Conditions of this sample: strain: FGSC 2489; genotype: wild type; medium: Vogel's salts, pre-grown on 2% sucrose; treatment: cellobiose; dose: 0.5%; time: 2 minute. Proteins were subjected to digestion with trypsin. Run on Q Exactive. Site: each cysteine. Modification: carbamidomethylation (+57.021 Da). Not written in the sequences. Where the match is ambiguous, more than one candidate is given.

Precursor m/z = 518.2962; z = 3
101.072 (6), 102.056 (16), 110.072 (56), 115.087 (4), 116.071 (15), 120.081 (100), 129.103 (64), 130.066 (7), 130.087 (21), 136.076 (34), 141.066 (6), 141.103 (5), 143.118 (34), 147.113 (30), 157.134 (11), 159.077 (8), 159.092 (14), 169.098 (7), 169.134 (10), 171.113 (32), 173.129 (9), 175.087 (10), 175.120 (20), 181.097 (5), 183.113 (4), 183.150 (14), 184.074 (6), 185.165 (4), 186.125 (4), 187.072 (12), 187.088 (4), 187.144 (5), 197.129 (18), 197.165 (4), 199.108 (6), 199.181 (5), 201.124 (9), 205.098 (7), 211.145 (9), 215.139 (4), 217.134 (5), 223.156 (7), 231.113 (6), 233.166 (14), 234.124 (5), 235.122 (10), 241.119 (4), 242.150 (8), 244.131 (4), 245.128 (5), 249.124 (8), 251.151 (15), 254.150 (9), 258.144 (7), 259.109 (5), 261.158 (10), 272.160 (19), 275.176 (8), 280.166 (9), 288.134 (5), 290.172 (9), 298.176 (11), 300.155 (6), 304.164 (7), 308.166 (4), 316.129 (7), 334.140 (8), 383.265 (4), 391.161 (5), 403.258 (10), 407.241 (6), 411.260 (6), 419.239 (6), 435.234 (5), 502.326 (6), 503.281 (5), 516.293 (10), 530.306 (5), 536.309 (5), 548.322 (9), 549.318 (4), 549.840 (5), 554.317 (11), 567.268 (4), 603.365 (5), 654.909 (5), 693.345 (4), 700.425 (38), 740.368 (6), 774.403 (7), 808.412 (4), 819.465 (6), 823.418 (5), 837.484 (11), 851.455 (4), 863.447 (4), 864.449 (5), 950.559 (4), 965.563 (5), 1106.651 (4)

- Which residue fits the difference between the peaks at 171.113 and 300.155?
  Between the peaks lies a gap of 129.042, matching glutamate (E), for which the residue mass is 129.043.

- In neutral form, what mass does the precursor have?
  1551.867 Da. Working: subtract the proton mass 1.00728 from the m/z, then multiply by 3.

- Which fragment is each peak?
  102.056: Imm-E
110.072: Imm-H
120.081: Imm-F
129.103: y1-H2O
130.087: y1-NH3
143.118: a2
147.113: y1
171.113: b2
272.160: a3
280.166: internal PTV-H2O
290.172: y2
298.176: internal PTV
300.155: b3
304.164: internal FGV
316.129: internal GEF-H2O
334.140: internal GEF
391.161: internal GEFG
403.258: y3
407.241: internal GVLH
411.260: internal PTVL
419.239: y7++
435.234: internal HPTV
502.326: y4
554.317: internal PTVLE[+14.0157]
603.365: y5
700.425: y6
819.465: y7-H2O
837.484: y7
950.559: y8
1106.651: y10

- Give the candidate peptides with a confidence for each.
  IGEFGVLHPTVLE[+14.0157]K
Conf.: fairly confident, 90%
Close rivals: none in contention

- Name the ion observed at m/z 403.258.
  The ion at m/z 403.258 is y3, corresponding to the last 3 residues (LEK), charge 1+.

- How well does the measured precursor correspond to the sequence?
  Calc. m/z 518.2960, error +0.4 ppm.

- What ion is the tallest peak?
  The annotation at m/z 120.081 is Imm-F, which stands for the immonium ion of phenylalanine.

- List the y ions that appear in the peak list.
  y1, y2, y3, y4, y5, y6, y7, y8 and y10.